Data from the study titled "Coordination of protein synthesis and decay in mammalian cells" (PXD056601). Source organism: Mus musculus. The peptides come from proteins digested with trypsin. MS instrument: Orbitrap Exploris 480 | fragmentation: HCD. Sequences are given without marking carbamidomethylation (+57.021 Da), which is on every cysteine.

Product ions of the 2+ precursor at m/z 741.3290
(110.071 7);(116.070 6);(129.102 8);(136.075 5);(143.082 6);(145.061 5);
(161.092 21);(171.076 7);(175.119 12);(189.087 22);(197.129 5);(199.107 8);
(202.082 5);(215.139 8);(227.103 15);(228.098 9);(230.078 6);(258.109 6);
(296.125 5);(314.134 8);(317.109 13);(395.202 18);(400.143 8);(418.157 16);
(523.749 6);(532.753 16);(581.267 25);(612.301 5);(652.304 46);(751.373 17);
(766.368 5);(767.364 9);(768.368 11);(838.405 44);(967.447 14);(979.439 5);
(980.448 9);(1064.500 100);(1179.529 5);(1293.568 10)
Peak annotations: 175.119 -> y1 +R, 395.202 -> y3 +YG, 581.267 -> y5 +GE, 652.304 -> y6 +A, 751.373 -> y7 +V, 838.405 -> y8 +S, 967.447 -> y9 +E, 1064.500 -> y10 +P, 532.753 -> y10++, 1179.529 -> y11 +D, 1293.568 -> y13 +GG, 189.087 -> b2 +TS, 418.157 -> b5 +GGD, 523.749 -> y10-H2O++, 171.076 -> b2-H2O, 228.098 -> b3-H2O, 400.143 -> b5-H2O, 161.092 -> a2, 145.061 -> internal SG, 199.107 -> internal PE-CO, 202.082 -> internal SGG, 227.103 -> internal PE, 230.078 -> internal GGD, 258.109 -> internal AGE, 296.125 -> internal PES-H2O, 314.134 -> internal PES, 317.109 -> internal SGGD, 136.075 -> imm. Y
Interpretation: TSGGDPESVAGEYGR
Reliability: almost certain
Other candidates: none close
Modifications: none
Molecular formula: C60H92N18O26
Calculated mass: 1480.6430 Da
Error: +0.3 ppm
Share of listed intensity explained: 85%
Bond coverage: 10 of 14
Taxon: Mus musculus
Precursor neutral mass: 1480.643 Da
Cleavage: one end was not made by the enzyme